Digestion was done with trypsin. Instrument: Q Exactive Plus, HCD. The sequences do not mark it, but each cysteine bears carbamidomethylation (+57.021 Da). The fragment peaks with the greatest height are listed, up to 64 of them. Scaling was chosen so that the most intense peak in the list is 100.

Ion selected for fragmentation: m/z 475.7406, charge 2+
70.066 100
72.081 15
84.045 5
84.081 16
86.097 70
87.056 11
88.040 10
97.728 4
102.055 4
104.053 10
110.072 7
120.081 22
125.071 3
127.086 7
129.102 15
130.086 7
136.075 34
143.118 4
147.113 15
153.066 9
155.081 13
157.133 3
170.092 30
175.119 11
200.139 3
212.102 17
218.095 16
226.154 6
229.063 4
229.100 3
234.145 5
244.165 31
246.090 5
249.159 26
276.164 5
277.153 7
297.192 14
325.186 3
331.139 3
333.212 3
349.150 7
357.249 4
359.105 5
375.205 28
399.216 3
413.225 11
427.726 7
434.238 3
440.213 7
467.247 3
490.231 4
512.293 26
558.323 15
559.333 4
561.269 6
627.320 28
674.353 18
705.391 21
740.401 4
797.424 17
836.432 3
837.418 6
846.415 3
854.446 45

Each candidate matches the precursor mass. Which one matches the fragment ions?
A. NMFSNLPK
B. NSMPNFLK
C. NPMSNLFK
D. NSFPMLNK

The answer is NMFSNLPK, option A. b and y ion matches: 7 for A, 3 for B, 3 for C and 4 for D.

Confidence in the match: 99%
Matched peaks: 70.066 [Imm-P] | 84.081 [Imm-K-NH3] | 86.097 [Imm-L/I] | 87.056 [a1] | 104.053 [Imm-M] | 120.081 [Imm-F] | 129.102 [y1-H2O] | 130.086 [y1-NH3] | 147.113 [y1] | 218.095 [a2] | 226.154 [y2-H2O] | 229.063 [b2-NH3] | 244.165 [y2] | 246.090 [b2] | 325.186 [int NLP] | 331.139 [int FSN-H2O] | 349.150 [int FSN] | 357.249 [y3] | 558.323 [y5] | 705.391 [y6] | 836.432 [y7]